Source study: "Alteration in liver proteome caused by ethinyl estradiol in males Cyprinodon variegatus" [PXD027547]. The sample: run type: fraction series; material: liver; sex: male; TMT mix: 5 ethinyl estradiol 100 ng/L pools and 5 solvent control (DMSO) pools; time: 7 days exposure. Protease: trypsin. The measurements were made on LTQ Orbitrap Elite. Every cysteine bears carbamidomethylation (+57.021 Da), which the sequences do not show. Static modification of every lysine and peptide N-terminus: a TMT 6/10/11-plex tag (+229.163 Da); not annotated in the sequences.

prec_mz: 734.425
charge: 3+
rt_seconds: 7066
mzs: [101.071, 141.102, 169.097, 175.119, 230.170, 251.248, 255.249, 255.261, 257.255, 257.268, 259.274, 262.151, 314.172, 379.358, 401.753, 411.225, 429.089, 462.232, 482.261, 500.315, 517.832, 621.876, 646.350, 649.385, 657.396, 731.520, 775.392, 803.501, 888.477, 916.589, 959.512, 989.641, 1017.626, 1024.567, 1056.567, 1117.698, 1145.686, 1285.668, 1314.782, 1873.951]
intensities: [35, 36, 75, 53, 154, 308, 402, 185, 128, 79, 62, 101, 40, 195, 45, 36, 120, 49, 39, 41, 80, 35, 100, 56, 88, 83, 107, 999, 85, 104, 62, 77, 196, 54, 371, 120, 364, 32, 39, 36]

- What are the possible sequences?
  KTDITQPALEALAESR
Estimated probability: 0.99

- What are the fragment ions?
  imm(Q)	101.07
int(PA-CO)	141.10
int(PA)	169.10
y1	175.12
intact tag	230.17
y2	262.15
int(ALE)	314.17
int(PALE)	411.23
y4	462.23
int(PALEA)	482.26
b5-H2O 2+	500.32
b7 2+	621.88
y6	646.35
b8 2+	657.40
y7	775.39
b3	803.50
y8	888.48
b4	916.59
y9	959.51
a5	989.64
b5	1017.63
y10	1056.57
a6	1117.70
b6	1145.69
y12	1285.67

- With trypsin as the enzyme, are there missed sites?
  The sequence shows 1: after K1.

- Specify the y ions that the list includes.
  y1, y2, y4, y6, y7, y8, y9, y10 and y12.